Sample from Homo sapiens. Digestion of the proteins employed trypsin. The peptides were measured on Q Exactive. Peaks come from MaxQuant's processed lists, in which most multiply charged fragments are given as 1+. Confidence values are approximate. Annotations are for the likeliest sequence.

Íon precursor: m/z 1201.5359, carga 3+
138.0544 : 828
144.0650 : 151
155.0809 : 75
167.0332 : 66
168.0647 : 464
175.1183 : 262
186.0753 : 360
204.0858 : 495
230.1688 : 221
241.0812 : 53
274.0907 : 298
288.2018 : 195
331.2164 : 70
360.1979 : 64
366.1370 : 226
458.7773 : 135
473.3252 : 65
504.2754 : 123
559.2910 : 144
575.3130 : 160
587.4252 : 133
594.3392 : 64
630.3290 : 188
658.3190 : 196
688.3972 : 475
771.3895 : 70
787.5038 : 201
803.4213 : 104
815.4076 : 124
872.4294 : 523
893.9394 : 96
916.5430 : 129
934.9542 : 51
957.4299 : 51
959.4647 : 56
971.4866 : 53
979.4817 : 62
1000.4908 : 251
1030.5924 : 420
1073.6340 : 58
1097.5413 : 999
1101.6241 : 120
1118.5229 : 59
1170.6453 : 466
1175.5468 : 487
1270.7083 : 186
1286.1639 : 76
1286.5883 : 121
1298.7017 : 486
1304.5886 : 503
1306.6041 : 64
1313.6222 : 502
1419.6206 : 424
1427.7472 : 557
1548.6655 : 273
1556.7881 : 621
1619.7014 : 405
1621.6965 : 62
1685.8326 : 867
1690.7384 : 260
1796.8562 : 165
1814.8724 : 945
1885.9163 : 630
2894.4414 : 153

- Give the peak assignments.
  1814.87,b12-H3PO4
1685.83,b11-H3PO4
1885.92,b13-H3PO4
1556.79,b10-H3PO4
1427.75,b9-H3PO4
1304.59,y12
1175.55,y11
1298.70,b8-H3PO4
688.40,y6
1170.65,b7-H3PO4
1419.62,y13
1030.59,b5
1619.70,y15
1548.67,y14
175.12,y1
1690.74,y16
230.17,whole tag
787.50,b3
288.20,y2
575.31,y5
458.78,b4²⁺
587.43,b1
916.54,b4
504.28,y4
1286.59,y12-H2O
1101.62,b6
803.42,y7
1118.52,y10
1073.63,a6

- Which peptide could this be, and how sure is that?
  (tmt)-K(tmt)AEENAS(ph)QEEEEAAEDEGGEEDLASELR (99%)